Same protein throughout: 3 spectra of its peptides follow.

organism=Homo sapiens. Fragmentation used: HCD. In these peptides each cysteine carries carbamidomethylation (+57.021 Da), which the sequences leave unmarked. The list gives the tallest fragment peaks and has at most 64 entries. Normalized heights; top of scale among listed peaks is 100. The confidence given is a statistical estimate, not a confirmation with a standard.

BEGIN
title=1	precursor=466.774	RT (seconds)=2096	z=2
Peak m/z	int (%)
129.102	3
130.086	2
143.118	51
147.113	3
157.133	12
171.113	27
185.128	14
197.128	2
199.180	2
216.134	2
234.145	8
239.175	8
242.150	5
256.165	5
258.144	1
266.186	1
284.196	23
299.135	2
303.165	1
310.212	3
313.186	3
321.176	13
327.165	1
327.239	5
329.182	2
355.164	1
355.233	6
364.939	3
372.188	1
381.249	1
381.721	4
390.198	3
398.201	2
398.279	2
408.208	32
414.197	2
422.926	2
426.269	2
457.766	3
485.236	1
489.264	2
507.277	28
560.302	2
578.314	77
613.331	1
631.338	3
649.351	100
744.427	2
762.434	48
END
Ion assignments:
129.102	y1-H2O
130.086	y1-NH3
143.118	a2
147.113	y1
157.133	internal-LA-CO
171.113	b2
185.128	internal-LA
216.134	y2-H2O
234.145	y2
242.150	internal-AAV
256.165	internal-LAA
258.144	internal-AVS
266.186	b3-H2O
284.196	b3
303.165	y3-H2O
321.176	y3
327.239	a4
329.182	internal-AAVS
355.233	b4
381.721	y8++
390.198	y4-H2O
408.208	y4
426.269	b5
457.766	precursor-H2O++
489.264	y5-H2O
507.277	y5
560.302	y6-H2O
578.314	y6
631.338	y7-H2O
649.351	y7
744.427	y8-H2O
762.434	y8
Call: GLLAAVSSSK - 99%

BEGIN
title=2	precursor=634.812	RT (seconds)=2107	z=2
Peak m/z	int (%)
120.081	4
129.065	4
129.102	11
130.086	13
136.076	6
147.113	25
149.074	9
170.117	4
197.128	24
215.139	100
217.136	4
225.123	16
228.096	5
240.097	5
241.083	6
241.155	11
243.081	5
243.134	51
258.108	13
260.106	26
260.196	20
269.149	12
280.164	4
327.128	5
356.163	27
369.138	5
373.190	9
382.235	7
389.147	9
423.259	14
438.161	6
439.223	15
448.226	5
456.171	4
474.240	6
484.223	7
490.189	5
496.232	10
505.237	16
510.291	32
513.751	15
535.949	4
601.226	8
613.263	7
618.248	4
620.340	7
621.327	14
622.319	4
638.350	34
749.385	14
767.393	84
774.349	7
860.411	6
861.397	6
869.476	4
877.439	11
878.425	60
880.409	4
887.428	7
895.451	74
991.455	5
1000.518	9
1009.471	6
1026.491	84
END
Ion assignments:
129.102	y1-H2O
130.086	y1-NH3
136.076	imm Y
147.113	y1
215.139	a2
225.123	b2-H2O
240.097	internal-QE-H2O
243.134	b2
258.108	internal-QE
260.106	internal-MQ
260.196	y2
356.163	b3-H2O
373.190	internal-LMQ
389.147	internal-MQE
423.259	y3
439.223	y7-H2O++
448.226	y7++
484.223	b4-H2O
505.237	y8-NH3++
510.291	y4
513.751	y8++
613.263	b5-H2O
620.340	y5-H2O
621.327	y5-NH3
638.350	y5
749.385	y6-H2O
767.393	y6
877.439	y7-H2O
878.425	y7-NH3
895.451	y7
1009.471	y8-NH3
1026.491	y8
Call: ELMQEQSYLK - 99%

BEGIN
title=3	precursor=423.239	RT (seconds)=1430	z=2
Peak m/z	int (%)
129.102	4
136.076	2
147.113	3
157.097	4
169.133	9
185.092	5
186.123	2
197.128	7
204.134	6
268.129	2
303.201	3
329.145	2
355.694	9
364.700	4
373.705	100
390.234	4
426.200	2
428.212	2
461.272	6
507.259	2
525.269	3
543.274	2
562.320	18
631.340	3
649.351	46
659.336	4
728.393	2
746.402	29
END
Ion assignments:
129.102	y1-H2O
147.113	y1
157.097	internal-VG
169.133	a2
185.092	internal-PS
186.123	y2-H2O
197.128	b2
204.134	y2
303.201	y3
364.700	y8-H2O++
373.705	y8++
390.234	y4
461.272	y5
525.269	b6-H2O
543.274	b6
562.320	y6
631.340	y7-H2O
649.351	y7
728.393	y8-H2O
746.402	y8
Call: VPSTASVGK - 99%

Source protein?
Protein ITPRID2 (ITPRID2, P28290).

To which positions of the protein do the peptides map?
ELMQEQSYLK (1073-1082), VPSTASVGK (1129-1137), GLLAAVSSSK (1241-1250).

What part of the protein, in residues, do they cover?
The covered part amounts to 29 of 1259 residues (2%).